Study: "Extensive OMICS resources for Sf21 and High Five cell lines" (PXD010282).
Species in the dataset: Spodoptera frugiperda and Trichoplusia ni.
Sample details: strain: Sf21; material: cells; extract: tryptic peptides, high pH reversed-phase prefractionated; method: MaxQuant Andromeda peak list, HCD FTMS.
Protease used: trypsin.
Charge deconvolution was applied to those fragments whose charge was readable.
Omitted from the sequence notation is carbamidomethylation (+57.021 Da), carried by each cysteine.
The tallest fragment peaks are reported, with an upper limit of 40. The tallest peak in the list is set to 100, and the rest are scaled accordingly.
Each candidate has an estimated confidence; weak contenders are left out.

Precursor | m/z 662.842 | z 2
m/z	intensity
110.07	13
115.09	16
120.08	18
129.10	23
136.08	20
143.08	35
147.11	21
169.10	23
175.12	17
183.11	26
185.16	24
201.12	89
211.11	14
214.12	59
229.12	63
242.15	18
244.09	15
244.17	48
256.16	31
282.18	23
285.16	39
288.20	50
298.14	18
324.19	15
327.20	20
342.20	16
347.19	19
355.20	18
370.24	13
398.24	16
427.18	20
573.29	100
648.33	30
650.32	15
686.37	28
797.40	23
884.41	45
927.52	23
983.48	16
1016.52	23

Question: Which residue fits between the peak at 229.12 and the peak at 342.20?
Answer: The separation is 113.08, consistent with leucine or isoleucine (L/I) at residue mass 113.08.

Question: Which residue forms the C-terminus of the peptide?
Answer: K = lysine.

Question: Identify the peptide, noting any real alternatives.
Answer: EVLVSFYNEPK (99%)

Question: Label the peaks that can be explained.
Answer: 120.08 (Imm-F); 129.10 (y1-H2O); 136.08 (Imm-Y); 147.11 (y1); 201.12 (a2); 211.11 (b2-H2O); 229.12 (b2); 244.17 (y2); 324.19 (b3-H2O); 342.20 (b3); 355.20 (y3-H2O); 650.32 (y5); 884.41 (y7); 983.48 (y8)

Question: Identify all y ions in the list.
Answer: y1, y2, y5, y7 and y8.

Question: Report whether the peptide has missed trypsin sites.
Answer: No missed cleavages.

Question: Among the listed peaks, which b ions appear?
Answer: b2 and b3.

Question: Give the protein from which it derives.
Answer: SFRICE_010375 (SFRICE_010375, A0A2H1VGS1, Spodoptera frugiperda), residues 297 to 307 (other genes whose proteins hold it: 1).